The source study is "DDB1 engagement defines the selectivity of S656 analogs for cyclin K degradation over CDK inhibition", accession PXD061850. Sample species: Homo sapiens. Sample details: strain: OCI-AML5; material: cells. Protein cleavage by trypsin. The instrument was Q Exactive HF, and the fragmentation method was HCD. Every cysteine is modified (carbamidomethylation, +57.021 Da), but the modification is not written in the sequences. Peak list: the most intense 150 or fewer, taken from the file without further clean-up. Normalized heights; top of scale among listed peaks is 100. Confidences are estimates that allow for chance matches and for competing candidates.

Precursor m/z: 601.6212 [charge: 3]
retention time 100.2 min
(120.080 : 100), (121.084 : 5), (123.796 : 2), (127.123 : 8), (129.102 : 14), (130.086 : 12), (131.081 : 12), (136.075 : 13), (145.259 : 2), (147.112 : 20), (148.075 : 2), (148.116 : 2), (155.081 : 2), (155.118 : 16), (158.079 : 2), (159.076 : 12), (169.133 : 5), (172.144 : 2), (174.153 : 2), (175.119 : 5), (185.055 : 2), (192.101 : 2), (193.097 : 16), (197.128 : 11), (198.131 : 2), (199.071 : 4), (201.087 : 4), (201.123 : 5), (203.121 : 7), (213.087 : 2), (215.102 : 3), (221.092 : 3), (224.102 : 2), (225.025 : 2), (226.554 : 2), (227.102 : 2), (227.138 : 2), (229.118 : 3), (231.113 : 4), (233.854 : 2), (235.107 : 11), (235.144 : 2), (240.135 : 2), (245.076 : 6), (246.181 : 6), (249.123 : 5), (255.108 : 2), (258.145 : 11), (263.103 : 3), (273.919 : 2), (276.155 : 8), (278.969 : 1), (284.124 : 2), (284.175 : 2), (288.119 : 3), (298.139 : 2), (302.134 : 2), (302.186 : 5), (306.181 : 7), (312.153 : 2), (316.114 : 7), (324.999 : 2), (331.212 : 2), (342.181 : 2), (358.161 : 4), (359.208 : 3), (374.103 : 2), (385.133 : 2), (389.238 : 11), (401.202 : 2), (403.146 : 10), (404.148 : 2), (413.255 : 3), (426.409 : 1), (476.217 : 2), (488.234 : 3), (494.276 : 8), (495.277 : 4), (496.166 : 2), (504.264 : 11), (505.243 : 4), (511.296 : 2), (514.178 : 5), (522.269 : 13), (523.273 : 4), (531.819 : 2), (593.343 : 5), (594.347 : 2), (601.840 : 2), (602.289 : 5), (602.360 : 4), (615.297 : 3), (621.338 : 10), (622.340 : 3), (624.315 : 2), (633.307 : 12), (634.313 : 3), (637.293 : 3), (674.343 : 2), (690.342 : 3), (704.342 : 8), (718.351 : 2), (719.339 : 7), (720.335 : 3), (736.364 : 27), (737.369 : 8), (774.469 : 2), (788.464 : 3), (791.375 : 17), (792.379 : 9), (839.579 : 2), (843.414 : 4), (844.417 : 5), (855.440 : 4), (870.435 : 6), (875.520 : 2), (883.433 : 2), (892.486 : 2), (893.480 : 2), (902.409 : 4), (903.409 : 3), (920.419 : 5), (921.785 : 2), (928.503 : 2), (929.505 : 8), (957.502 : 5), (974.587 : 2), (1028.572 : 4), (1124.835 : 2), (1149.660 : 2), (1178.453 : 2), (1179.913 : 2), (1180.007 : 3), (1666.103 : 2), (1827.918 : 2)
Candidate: [Delta:H(2)C(2)]-KFGYVDFESAEDLEK
Est. probability: 0.90
PTMs: an acetaldehyde adduct on the N-terminus
Precursor mass error: +0.4 ppm
Explained intensity: 70%
Bond coverage: 14 of 14
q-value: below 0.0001
From protein: Nucleolin (NCL, P19338)
Protein positions: 348-362
Species: Homo sapiens
Precursor neutral mass: 1801.842 Da
Annotation: 120.080 imm. F; 736.364 b6; 147.112 y1; 791.375 y7; 193.097 internal-GY-CO; 155.118 b1; 129.102 y1-H2O; 136.075 imm. Y; 522.269 b4; 130.086 y1-NH3; 159.076 internal-SA; 633.307 y5; 131.081 internal-SA-CO; 235.107 internal-DF-CO; 389.238 y3; 258.145 y2-H2O; 504.264 y4; 403.146 internal-SAED; 621.338 b5; 792.379 y7 M+1; 704.342 y6; 276.155 y2; 737.369 b6 M+1; 494.276 a4; 127.123 a1; 719.339 b6-NH3; 316.114 internal-AED; 245.076 internal-ED; 302.186 b2; 201.123 internal-DL-CO; 593.343 a5; 920.419 y8; 121.084 imm. F M+1; 201.087 internal-AE; 358.161 internal-EDL; 495.277 a4 M+1; 855.440 a7; 523.273 b4 M+1; 902.409 y8-H2O; 505.243 b4-NH3; 229.118 internal-DL; 215.102 internal-VD; 288.119 internal-ESA; 622.340 b5 M+1; 263.103 internal-DF; 903.409 y8-H2O M+1; 634.313 y5 M+1; 615.297 y5-H2O; 221.092 internal-GY; 359.208 b3; 404.148 internal-SAED M+1; 883.433 b7; 284.175 b2-H2O; 718.351 b6-H2O; 148.116 y1 M+1; 594.347 a5 M+1; 331.212 a3; 342.181 b3-NH3